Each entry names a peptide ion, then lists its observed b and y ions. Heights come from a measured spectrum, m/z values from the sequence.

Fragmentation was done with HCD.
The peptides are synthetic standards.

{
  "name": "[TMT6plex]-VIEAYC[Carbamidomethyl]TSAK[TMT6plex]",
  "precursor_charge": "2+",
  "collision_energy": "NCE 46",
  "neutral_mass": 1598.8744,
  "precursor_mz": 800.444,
  "mass_to_charge": [329.239, 376.276, 442.323, 447.313, 534.345, 571.365, 635.393, 642.402, 795.423, 805.466, 958.487, 965.496, 1029.524],
  "ab": [100, 26, 37, 12, 11, 62, 7, 26, 5, 6, 2, 2, 1],
  "ion": ["b1", "y1", "b2", "y2", "y3", "b3", "y4", "b4", "y5", "b5", "y6", "b6", "y7"]
}

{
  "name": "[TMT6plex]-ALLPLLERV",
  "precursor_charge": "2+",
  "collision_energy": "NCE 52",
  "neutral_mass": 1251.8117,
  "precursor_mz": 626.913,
  "mass_to_charge": [118.086, 274.187, 301.207, 403.230, 414.291, 516.314, 527.375, 624.428, 726.451, 737.512],
  "ab": [1, 17, 100, 2, 97, 2, 89, 5, 3, 6],
  "ion": ["y1", "y2", "b1", "y3", "b2", "y4", "b3", "b4", "y6", "b5"]
}

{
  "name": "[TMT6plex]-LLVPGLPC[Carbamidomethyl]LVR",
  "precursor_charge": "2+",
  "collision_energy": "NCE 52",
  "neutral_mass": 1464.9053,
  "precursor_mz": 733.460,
  "mass_to_charge": [175.119, 274.187, 343.254, 387.271, 456.338, 547.302, 555.407, 644.355, 709.481, 822.565, 911.513],
  "ab": [36, 4, 100, 4, 47, 1, 20, 4, 7, 1, 4],
  "ion": ["y1", "y2", "b1", "y3", "b2", "y4", "b3", "y5", "b5", "b6", "y8"]
}

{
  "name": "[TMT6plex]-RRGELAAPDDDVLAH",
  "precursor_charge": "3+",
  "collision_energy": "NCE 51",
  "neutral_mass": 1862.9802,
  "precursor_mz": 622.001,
  "mass_to_charge": [156.077, 227.114, 271.690, 300.201, 364.722, 386.271, 421.264, 456.782, 492.301, 540.827, 598.341, 655.854, 713.368, 912.558],
  "ab": [100, 14, 2, 2, 13, 3, 6, 9, 3, 1, 5, 4, 2, 1],
  "ion": ["y1", "y2", "b2^2", "b3^2", "b4^2", "b1", "b5^2", "b6^2", "b7^2", "b8^2", "b9^2", "b10^2", "b11^2", "b6"]
}

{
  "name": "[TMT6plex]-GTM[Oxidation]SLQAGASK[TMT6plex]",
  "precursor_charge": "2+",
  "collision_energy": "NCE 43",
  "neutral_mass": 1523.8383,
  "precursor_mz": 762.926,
  "mass_to_charge": [287.192, 376.276, 388.239, 463.308, 534.345, 535.275, 591.366, 622.307, 662.403, 735.391, 790.462, 863.449, 903.546, 990.578],
  "ab": [47, 85, 68, 100, 34, 6, 96, 12, 90, 12, 37, 7, 33, 18],
  "ion": ["b1", "y1", "b2", "y2", "y3", "b3", "y4", "b4", "y5", "b5", "y6", "b6", "y7", "y8"]
}

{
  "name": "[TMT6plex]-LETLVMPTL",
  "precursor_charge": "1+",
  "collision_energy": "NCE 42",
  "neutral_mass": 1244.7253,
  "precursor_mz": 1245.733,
  "mass_to_charge": [233.150, 330.202, 343.254, 472.297, 573.345, 686.429, 785.497],
  "ab": [3, 3, 32, 79, 100, 45, 9],
  "ion": ["y2", "y3", "b1", "b2", "b3", "b4", "b5"]
}

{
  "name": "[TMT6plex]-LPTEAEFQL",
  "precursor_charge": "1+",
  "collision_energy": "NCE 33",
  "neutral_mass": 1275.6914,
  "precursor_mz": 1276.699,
  "mass_to_charge": [260.160, 343.254, 407.229, 440.307, 541.355, 670.397, 741.434, 870.477, 934.452, 1017.545, 1145.604],
  "ab": [3, 100, 3, 7, 13, 41, 30, 59, 21, 29, 21],
  "ion": ["y2", "b1", "y3", "b2", "b3", "b4", "b5", "b6", "y8", "b7", "b8"]
}